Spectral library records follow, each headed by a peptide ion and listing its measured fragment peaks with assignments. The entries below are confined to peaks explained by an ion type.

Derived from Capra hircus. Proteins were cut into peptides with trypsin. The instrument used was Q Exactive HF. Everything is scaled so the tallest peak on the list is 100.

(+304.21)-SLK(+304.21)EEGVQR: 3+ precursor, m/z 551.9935
101.071	15	Q immonium
102.055	14	E immonium
112.087	19	R-NH3 immonium
158.093	14	y1-NH3
175.119	100	y1
286.151	22	y2-NH3
303.178	11	y2
392.241	37	b1
459.266	56	y4
469.315	16	b3^2
477.329	11	a2
487.316	10	b2-H2O
505.323	14	b2
533.834	15	b4^2
575.332	10	y7^2
588.309	43	y5
598.356	10	b5^2
626.870	23	b6^2
631.873	10	y8^2
699.338	15	y6-H2O
717.354	45	y6
Estimated confidence: 99%

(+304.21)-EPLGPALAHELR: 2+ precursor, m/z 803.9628
110.071	12	H immonium
155.082	4	internal GP
175.119	9	y1
209.104	3	internal AH
226.118	4	internal GPA
267.109	5	internal HE
268.165	3	internal PLG
288.204	12	y2
338.145	4	internal AHE
406.259	9	a1
434.251	58	b1
436.255	4	internal PLGPA
531.301	3	b2
537.278	6	y4-NH3
549.340	4	internal PLGPAL
554.303	6	y4
625.346	5	y5
644.391	3	b3
660.377	3	b10^2
701.417	3	b4
738.427	4	y6
906.513	9	y8
946.517	3	y9-NH3
963.535	19	y9
1076.625	8	y10
1155.648	3	y11-H2O
1156.654	7	y11-NH3
1173.675	100	y11
Estimated confidence: 99%

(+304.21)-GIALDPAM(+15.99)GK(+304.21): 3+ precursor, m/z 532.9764
157.133	9	internal IA-CO
169.097	35	internal PA
185.092	7	internal DP-CO
185.128	9	internal IA
213.087	8	internal DP
229.117	10	internal LD
296.191	22	y3-CH4SO^2
300.155	9	internal ALD
305.210	13	tag ion
316.132	10	internal PAM(+15.99)
319.676	4	y3-NH3^2
328.190	7	y3^2
362.230	76	b1
380.234	15	y5-CH4SO^2
412.235	11	y5^2
447.319	29	a2
451.314	18	y1
475.315	78	b2
508.336	62	y2
546.351	100	b3
591.374	38	y3-CH4SO
631.443	4	a4
655.367	19	y3
659.435	20	b4
662.409	20	y4-CH4SO
726.408	9	y4
759.461	14	y5-CH4SO
774.462	96	b5
823.466	4	y5
Estimated confidence: 99%

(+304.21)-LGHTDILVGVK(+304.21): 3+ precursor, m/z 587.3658
110.071	28	H immonium
129.102	4	internal VG-CO
157.097	2	internal VG
195.088	2	internal GH
306.690	15	b3^2
348.210	6	b4-H2O^2
357.214	11	b4^2
390.298	2	a1
405.722	28	b5-H2O^2
414.727	100	b5^2
418.293	12	b1
448.268	7	y10^3
451.315	18	y1
462.265	3	b6-H2O^2
471.270	12	b6^2
475.314	20	b2
527.815	2	b7^2
550.382	4	y2
584.380	2	a3
607.404	14	y3
612.372	4	b3
706.472	7	y4
819.557	3	y5
828.446	11	b5
941.537	3	b6
Estimated confidence: 99%